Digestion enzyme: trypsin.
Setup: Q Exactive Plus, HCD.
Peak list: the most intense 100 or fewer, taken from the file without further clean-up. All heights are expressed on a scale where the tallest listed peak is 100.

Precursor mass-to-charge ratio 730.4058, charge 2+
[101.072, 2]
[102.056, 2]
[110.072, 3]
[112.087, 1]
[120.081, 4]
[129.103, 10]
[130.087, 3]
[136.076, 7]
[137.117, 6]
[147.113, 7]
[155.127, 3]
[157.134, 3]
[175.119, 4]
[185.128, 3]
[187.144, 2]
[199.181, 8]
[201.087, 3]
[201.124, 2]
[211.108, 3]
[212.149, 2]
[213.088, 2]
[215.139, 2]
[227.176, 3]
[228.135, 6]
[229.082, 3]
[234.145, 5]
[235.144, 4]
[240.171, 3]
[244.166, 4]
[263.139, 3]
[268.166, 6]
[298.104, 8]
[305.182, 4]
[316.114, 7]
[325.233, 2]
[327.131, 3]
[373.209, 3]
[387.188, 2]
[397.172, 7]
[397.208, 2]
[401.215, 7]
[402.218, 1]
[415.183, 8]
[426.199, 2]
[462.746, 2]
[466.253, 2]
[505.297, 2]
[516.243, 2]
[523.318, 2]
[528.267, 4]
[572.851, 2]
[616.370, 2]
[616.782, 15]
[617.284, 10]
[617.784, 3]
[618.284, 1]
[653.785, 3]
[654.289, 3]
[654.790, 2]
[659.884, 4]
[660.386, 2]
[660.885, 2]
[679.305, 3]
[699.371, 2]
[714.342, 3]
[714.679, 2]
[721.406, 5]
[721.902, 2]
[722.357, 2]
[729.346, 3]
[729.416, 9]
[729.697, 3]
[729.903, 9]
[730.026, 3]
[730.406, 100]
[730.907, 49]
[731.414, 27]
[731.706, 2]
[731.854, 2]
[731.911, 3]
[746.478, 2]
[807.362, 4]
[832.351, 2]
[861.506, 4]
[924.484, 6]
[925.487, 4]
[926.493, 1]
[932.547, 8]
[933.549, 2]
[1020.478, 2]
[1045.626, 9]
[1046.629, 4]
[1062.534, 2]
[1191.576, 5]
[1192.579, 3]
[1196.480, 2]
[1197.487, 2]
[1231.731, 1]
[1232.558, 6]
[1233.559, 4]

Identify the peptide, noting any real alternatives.
[Delta:H(2)C(2)]-DSSVLADKITVASK [fairly high]

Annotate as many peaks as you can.
y1-18 = 129.103, y1-17 = 130.087, y1 = 147.113, a2 = 201.087, b2 = 229.082, y2 = 234.145, b3-18 = 298.104, y3 = 305.182, b3 = 316.114, a4 = 387.188, b4-18 = 397.172, b4 = 415.183, y5 = 505.297, y10^2 = 523.318, b5 = 528.267, y11^2 = 572.851, y12^2 = 616.370, y13^2 = 659.884, y13^2+i = 660.386, y13^2+2i = 660.885, p-18^2 = 721.406, p-18^2+i = 721.902, p^2 = 730.406, p^2+i = 730.907, p^2+2i = 731.414, p^2+3i = 731.911, y7 = 746.478, y8 = 861.506, y9 = 932.547, y9+i = 933.549, y10 = 1045.626, y10+i = 1046.629, y12 = 1231.731

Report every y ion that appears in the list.
y1, y2, y3, y5, y7, y8, y9, y10, y11, y12 and y13.

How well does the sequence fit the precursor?
By calculation the m/z is 730.4038, which means an error of +2.8 ppm.

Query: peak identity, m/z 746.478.
The annotation at m/z 746.478 is y7, which stands for the last 7 residues (KITVASK), charge 1+.